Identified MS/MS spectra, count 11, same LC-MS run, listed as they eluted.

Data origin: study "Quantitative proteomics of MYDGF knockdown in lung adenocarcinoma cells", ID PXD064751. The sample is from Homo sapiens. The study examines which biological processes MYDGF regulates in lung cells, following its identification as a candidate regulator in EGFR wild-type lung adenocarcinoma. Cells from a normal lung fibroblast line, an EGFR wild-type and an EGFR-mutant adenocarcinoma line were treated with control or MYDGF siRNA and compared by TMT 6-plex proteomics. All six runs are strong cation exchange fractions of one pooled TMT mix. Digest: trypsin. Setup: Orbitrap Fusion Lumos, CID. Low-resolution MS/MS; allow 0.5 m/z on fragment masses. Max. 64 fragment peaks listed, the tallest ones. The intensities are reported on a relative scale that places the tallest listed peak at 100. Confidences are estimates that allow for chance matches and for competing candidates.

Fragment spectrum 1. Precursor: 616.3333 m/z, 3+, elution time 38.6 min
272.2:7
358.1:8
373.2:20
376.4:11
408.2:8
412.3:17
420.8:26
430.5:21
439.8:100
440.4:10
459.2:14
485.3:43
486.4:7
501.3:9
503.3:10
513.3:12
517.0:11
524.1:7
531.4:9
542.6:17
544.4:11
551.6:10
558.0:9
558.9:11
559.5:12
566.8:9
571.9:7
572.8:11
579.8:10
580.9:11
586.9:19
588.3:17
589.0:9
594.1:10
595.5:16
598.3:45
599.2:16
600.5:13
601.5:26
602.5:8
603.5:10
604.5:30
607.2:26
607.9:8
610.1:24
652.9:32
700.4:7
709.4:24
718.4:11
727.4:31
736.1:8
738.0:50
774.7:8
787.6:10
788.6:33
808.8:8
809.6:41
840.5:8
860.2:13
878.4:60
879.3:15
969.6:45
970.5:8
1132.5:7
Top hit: (+229.16)-IFLGADAEEEIGTPR (good)
Modified residues: a TMT 6/10/11-plex tag on the N-terminus; Molecular formula: C79[13C]4H132N19[15N]O27; Intensity explained: 23%; Observed mass: 1845.978 Da
Matched peaks: 272.2 = y2, 373.2 = y3, 412.3 = y4-H2O, 459.2 = b7 2+, 501.3 = y9 2+, 524.1 = b8 2+, 558.9 = y10 2+, 588.3 = b9 2+, 594.1 = y11 2+, 603.5 = b3, 652.9 = b10 2+, 700.4 = b11-H2O 2+, 709.4 = b11 2+, 738.0 = b12 2+, 788.6 = b13 2+

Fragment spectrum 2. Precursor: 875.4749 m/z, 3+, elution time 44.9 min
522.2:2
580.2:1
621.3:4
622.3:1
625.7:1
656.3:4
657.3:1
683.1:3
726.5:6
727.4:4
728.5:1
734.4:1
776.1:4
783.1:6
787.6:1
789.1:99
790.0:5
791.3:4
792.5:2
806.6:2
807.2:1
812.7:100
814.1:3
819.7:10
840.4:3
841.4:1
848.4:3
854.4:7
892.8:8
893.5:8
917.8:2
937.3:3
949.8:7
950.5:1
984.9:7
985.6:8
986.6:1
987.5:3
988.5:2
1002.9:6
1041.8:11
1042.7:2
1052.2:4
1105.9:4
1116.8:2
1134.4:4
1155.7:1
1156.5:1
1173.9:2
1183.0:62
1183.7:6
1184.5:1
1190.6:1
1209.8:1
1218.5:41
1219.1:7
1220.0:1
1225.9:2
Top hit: (+42.01)-M(+15.99)APGQLALFSVSDK(+229.16)TGLVEFAR (firm)
Modified residues: acetylation on the N-terminus, oxidation on M1 and a TMT 6/10/11-plex tag on K14; Molecular formula: C115[13C]4H191N28[15N]O35S; Intensity explained: 80%; Observed mass: 2623.403 Da
Matched peaks: 522.2 = y4, 621.3 = y5, 622.3 = y5 M+1, 656.3 = b6, 657.3 = b6 M+1, 683.1 = y10 2+, 726.5 = y11 2+, 776.1 = y12 2+, 789.1 = y20 3+, 791.3 = y7, 792.5 = y7 M+1, 812.7 = y21 3+, 819.7 = y13 2+, 840.4 = b8, 841.4 = b8 M+1, 892.8 = y14 2+ or y8, 949.8 = y15 2+, 987.5 = b9, 988.5 = b9 M+1, 1041.8 = y17 2+, 1052.2 = b18 2+, 1105.9 = y18 2+, 1116.8 = b19 2+, 1134.4 = y19 2+, 1183.0 = y20 2+, 1218.5 = y21 2+, 1225.9 = b21 2+

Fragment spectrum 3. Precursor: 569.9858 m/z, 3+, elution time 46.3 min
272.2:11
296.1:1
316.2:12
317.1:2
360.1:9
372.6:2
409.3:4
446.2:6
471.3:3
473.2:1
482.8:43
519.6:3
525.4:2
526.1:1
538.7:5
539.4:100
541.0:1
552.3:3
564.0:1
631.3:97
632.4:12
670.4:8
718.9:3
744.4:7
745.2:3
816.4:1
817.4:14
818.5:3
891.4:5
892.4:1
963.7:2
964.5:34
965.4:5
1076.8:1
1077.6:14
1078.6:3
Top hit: (+229.16)-VLEVFFIPM(+15.99)DPR (good)
Modified residues: a TMT 6/10/11-plex tag on the N-terminus and oxidation on M9; Molecular formula: C78[13C]4H127N16[15N]O20S; Intensity explained: 92%; Observed mass: 1706.936 Da
Matched peaks: 272.2 = y2, 316.2 = y5 2+, 372.6 = y6 2+, 409.3 = b5 2+, 446.2 = y7 2+, 482.8 = b6 2+, 519.6 = y8 2+, 539.4 = b7 2+, 631.3 = y5, 632.4 = y5 M+1, 670.4 = b4, 718.9 = b10 2+, 744.4 = y6, 745.2 = y6 M+1, 817.4 = b5, 818.5 = b5 M+1, 891.4 = y7, 892.4 = y7 M+1, 964.5 = b6, 965.4 = b6 M+1, 1077.6 = b7, 1078.6 = b7 M+1

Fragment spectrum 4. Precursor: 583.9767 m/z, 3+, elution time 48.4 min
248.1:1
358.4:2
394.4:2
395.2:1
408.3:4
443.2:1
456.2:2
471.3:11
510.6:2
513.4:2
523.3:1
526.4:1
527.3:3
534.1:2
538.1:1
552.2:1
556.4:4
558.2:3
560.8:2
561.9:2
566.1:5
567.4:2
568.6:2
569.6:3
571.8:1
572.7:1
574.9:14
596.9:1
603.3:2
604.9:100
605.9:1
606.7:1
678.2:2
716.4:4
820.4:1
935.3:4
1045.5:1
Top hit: (+229.16)-LIM(+15.99)LVDDFYYGR (good)
Modified residues: a TMT 6/10/11-plex tag on the N-terminus and oxidation on M3; Molecular formula: C79[13C]4H125N16[15N]O22S; Intensity explained: 8%; Observed mass: 1748.908 Da
Matched peaks: 408.3 = b5 2+, 558.2 = y4, 716.4 = b4, 935.3 = y7, 1045.5 = b7

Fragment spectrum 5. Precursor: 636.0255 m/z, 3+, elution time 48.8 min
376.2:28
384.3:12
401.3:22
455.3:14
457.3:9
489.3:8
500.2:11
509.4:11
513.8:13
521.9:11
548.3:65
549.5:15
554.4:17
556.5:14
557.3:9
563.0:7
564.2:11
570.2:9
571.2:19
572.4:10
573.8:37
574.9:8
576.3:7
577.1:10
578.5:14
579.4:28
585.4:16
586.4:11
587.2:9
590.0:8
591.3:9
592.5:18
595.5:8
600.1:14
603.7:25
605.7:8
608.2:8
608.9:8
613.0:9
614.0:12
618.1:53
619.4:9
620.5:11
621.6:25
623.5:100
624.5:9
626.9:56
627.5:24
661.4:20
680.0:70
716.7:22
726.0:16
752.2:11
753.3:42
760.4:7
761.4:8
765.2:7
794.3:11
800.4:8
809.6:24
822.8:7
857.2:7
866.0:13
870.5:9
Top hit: (+229.16)-GDLIIEFEVIFPER (good)
Modified residues: a TMT 6/10/11-plex tag on the N-terminus; Molecular formula: C87[13C]4H141N18[15N]O25; Intensity explained: 34%; Observed mass: 1905.055 Da
Matched peaks: 384.3 = b2-H2O or y3-NH3, 401.3 = y3, 509.4 = b7 2+, 548.3 = y4, 573.8 = b8 2+, 623.5 = b9 2+, 661.4 = y5, 680.0 = b10 2+, 753.3 = y12 2+ or b11 2+, 760.4 = y6, 870.5 = b6

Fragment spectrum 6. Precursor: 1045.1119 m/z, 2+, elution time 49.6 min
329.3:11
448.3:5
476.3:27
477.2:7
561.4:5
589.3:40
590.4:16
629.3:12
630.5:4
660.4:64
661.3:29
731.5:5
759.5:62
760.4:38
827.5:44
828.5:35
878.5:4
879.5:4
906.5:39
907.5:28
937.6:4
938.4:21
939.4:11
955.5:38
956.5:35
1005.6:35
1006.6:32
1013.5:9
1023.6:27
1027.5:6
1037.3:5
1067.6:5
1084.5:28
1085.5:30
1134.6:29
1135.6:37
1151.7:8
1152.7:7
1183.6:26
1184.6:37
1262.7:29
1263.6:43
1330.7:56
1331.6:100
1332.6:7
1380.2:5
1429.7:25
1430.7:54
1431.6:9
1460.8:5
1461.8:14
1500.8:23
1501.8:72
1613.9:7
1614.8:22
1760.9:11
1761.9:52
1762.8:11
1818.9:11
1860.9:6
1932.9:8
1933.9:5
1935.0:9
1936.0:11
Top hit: (+229.16)-VFLAVFVEQPTPFLPR (firm)
Modified residues: a TMT 6/10/11-plex tag on the N-terminus; Molecular formula: C100[13C]4H158N21[15N]O23; Intensity explained: 53%; Observed mass: 2088.209 Da
Matched peaks: 329.3 = b1, 448.3 = a2, 476.3 = b2, 477.2 = b2 M+1, 561.4 = a3, 589.3 = b3, 590.4 = b3 M+1, 629.3 = y5, 630.5 = y5 M+1, 660.4 = b4, 661.3 = b4 M+1, 731.5 = a5, 759.5 = b5, 760.4 = b5 M+1, 827.5 = y7, 878.5 = a6, 906.5 = b6, 907.5 = b6 M+1, 937.6 = y8-H2O, 938.4 = y8-NH3, 939.4 = y8-NH3 M+1, 955.5 = y8, 1005.6 = b7, 1067.6 = y9-NH3, 1084.5 = y9, 1134.6 = b8, 1183.6 = y10, 1262.7 = b9, 1330.7 = y11, 1429.7 = y12, 1460.8 = b11, 1500.8 = y13, 1613.9 = y14, 1760.9 = y15

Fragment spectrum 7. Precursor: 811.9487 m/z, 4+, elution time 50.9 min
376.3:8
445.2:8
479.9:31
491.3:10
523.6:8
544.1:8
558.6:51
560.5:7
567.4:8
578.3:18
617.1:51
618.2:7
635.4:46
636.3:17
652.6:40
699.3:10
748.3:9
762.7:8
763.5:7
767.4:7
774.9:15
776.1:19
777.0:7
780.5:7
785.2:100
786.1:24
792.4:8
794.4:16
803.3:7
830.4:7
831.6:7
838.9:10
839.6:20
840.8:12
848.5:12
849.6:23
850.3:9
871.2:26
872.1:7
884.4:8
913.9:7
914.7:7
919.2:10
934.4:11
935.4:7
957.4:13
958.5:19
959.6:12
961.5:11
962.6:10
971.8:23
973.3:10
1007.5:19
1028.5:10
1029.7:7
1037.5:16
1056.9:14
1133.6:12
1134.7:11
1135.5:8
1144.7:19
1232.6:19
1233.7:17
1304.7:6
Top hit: (+229.16)-TFLGSILTAVADEEPESTPVPLLGSDK(+229.16) (firm)
Modified residues: a TMT 6/10/11-plex tag on the N-terminus and a TMT 6/10/11-plex tag on K27; Molecular formula: C140[13C]8H240N30[15N]2O48; Intensity explained: 47%; Observed mass: 3243.766 Da
Matched peaks: 376.3 = y1, 479.9 = y7 2+, 491.3 = y2, 578.3 = y3, 635.4 = y4, 636.3 = y4 M+1, 652.6 = b11 2+, 748.3 = y5, 774.9 = b13 2+, 785.2 = y13 2+, 838.9 = b14 2+, 848.5 = b6, 849.6 = y14 2+, 913.9 = y15 2+, 958.5 = y7, 959.6 = y7 M+1, 961.5 = b7, 971.8 = y16 2+, 1056.9 = y18 2+, 1133.6 = b9, 1232.6 = b10, 1233.7 = b10 M+1

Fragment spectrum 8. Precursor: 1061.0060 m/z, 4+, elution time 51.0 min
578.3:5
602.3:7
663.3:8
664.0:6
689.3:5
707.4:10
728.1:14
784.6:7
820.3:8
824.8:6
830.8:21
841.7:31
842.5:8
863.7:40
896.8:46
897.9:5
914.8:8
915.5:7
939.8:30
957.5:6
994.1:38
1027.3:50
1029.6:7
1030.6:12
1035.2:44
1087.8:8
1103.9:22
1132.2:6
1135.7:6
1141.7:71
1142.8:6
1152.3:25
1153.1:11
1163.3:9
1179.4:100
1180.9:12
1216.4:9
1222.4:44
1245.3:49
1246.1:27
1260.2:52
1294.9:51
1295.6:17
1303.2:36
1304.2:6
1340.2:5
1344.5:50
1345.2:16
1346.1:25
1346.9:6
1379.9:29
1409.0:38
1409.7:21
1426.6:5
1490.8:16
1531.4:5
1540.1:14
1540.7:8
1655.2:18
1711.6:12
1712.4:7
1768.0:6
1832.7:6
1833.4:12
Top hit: (+229.16)-ELYDFAK(+229.16)ENIM(+15.99)DDDEGEVVEYVDDLLELEETS (firm)
Modified residues: a TMT 6/10/11-plex tag on the N-terminus, a TMT 6/10/11-plex tag on K7 and oxidation on M11; Molecular formula: C179[13C]8H284N36[15N]2O71S; Intensity explained: 31%; Observed mass: 4239.995 Da
Matched peaks: 578.3 = y5, 663.3 = b7 2+, 689.3 = y6-H2O, 707.4 = y6, 728.1 = b8 2+, 820.3 = y7, 841.7 = b10 2+, 914.8 = b11 2+, 915.5 = y8-H2O, 1087.8 = b14 2+, 1152.3 = b15 2+, 1163.3 = y10, 1180.9 = b16 2+, 1245.3 = b17 2+, 1294.9 = b18 2+, 1344.5 = b19 2+, 1409.0 = b20 2+, 1540.1 = b22 2+, 1540.7 = a9, 1655.2 = b24 2+, 1711.6 = b25 2+, 1768.0 = b26 2+, 1832.7 = b27 2+

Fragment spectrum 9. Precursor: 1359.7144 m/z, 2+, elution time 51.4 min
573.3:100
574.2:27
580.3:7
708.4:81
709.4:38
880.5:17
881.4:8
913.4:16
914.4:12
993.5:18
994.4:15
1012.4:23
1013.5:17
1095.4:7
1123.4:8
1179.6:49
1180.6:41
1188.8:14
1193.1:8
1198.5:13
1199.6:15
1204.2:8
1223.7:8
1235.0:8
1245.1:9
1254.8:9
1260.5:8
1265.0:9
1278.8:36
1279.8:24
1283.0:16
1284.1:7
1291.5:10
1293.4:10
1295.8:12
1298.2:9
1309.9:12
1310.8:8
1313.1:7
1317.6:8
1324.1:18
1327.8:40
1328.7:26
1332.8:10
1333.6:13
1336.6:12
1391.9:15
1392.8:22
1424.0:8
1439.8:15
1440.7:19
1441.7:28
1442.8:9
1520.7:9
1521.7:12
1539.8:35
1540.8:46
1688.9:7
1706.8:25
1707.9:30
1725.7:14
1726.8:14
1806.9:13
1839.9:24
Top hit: (+229.16)-DLDPNEVWEIVGELGDGAFGK(+229.16) (firm)
Modified residues: a TMT 6/10/11-plex tag on the N-terminus and a TMT 6/10/11-plex tag on K21; Molecular formula: C117[13C]8H190N26[15N]2O39; Intensity explained: 60%; Observed mass: 2717.414 Da
Matched peaks: 573.3 = b3, 574.2 = b3 M+1, 580.3 = y3, 708.4 = y5, 709.4 = y5 M+1, 880.5 = y7, 881.4 = y7 M+1, 913.4 = b6, 993.5 = y8, 1012.4 = b7, 1013.5 = b7 M+1, 1179.6 = y10, 1180.6 = y10 M+1, 1198.5 = b8, 1278.8 = y11, 1279.8 = y11 M+1, 1327.8 = b9, 1328.7 = b9 M+1, 1391.9 = y12, 1440.7 = b10, 1520.7 = y13, 1521.7 = b11-H2O, 1539.8 = b11, 1688.9 = y14-H2O, 1706.8 = y14, 1707.9 = b13-H2O

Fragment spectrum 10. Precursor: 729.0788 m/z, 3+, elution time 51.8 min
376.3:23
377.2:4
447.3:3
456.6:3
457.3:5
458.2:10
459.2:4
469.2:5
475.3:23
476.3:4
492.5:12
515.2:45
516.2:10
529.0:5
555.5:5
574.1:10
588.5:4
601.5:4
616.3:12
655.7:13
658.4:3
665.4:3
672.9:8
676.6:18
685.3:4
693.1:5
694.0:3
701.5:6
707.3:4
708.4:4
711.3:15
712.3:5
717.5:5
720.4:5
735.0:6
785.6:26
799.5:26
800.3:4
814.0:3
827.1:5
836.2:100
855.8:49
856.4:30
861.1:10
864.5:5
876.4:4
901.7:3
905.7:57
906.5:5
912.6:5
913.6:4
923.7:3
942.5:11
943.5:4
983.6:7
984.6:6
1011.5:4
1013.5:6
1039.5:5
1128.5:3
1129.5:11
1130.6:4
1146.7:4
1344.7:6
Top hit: (+229.16)-VLLPFIAYYM(+15.99)ITGPWR (firm)
Modified residues: a TMT 6/10/11-plex tag on the N-terminus and oxidation on M10; Molecular formula: C105[13C]4H162N21[15N]O23S; Intensity explained: 52%; Observed mass: 2184.215 Da
Matched peaks: 458.2 = y3, 459.2 = y3 M+1, 492.5 = b7 2+, 515.2 = y4, 516.2 = y4 M+1, 555.5 = b3, 574.1 = b8 2+, 616.3 = y5, 655.7 = b9 2+, 711.3 = y6-H2O, 712.3 = y6-H2O M+1, 785.6 = b11 2+, 799.5 = b5, 836.2 = b12 2+, 855.8 = b13-H2O 2+, 876.4 = y7, 912.6 = b6, 913.6 = b6 M+1, 983.6 = b7, 1039.5 = y8, 1146.7 = b8

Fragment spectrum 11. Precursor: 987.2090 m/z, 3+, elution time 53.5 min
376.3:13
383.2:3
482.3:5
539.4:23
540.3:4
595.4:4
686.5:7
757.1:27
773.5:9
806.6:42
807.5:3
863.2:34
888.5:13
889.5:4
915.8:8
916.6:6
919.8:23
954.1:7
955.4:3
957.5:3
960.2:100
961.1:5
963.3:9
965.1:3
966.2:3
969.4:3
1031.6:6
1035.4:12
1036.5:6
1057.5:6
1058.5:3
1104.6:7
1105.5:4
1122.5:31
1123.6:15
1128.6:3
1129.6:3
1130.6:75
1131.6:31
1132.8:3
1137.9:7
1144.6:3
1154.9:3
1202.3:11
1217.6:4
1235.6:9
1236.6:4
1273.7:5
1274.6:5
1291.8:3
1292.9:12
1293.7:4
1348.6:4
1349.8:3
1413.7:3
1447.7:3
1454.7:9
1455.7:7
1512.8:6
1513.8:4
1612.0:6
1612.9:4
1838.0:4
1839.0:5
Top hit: (+229.16)-M(+15.99)IIEALDVPWVVLLSM(+15.99)DSFYK(+229.16) (firm)
Modified residues: a TMT 6/10/11-plex tag on the N-terminus, oxidation on M1, oxidation on M16 and a TMT 6/10/11-plex tag on K21; Molecular formula: C133[13C]8H221N25[15N]2O37S2; Intensity explained: 71%; Observed mass: 2958.605 Da
Matched peaks: 376.3 = y1, 539.4 = y2, 540.3 = y2 M+1, 686.5 = y3, 757.1 = b11 2+, 773.5 = y4, 806.6 = b12 2+, 863.2 = b13 2+, 888.5 = y5, 889.5 = y5 M+1, 915.8 = y13 2+, 916.6 = b6, 919.8 = b14 2+, 954.1 = b15-H2O 2+, 963.3 = b15 2+, 965.1 = y14 2+, 1031.6 = b7, 1035.4 = y6, 1036.5 = y6 M+1, 1104.6 = y7-H2O, 1122.5 = y7, 1123.6 = y7 M+1, 1128.6 = b18-H2O 2+, 1130.6 = b8, 1131.6 = b8 M+1, 1202.3 = b19-H2O 2+, 1217.6 = y8-H2O, 1235.6 = y8, 1236.6 = y8 M+1, 1292.9 = b20 2+, 1348.6 = y9, 1349.8 = y9 M+1, 1413.7 = b10, 1447.7 = y10, 1512.8 = b11, 1513.8 = b11 M+1, 1612.0 = b12, 1612.9 = b12 M+1, 1838.0 = b14, 1839.0 = b14 M+1